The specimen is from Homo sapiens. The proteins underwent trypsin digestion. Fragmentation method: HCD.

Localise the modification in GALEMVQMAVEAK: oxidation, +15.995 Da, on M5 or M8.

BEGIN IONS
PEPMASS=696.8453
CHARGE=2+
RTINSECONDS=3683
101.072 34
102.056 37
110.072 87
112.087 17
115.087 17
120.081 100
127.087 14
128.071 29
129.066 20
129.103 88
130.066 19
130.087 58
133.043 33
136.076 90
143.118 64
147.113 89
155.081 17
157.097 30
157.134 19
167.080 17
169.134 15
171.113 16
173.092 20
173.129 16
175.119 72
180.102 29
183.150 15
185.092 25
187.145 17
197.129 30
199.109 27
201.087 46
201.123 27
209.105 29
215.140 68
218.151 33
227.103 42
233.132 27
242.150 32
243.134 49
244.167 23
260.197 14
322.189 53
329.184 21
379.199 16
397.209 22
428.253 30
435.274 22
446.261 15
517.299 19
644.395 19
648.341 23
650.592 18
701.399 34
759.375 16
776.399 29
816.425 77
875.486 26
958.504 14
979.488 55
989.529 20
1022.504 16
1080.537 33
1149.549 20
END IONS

The site is M5, and the peptide is written GALEM[+15.9949]VQMAVEAK. y6 at 648.341 and y7 at 776.399: consistent with M5, not with M8.

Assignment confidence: very strong, 99%
What each peak is: 101.072 [a2], 102.056 [imm E], 129.066 [b2], 129.103 [y1-H2O], 130.087 [y1-NH3], 147.113 [y1], 201.123 [y2-NH3], 218.151 [y2], 242.150 [b3], 329.184 [y3-H2O], 428.253 [y4-H2O], 446.261 [y4], 517.299 [y5], 648.341 [y6], 759.375 [y7-NH3], 776.399 [y7], 958.504 [y9-CH4SO], 1022.504 [y9]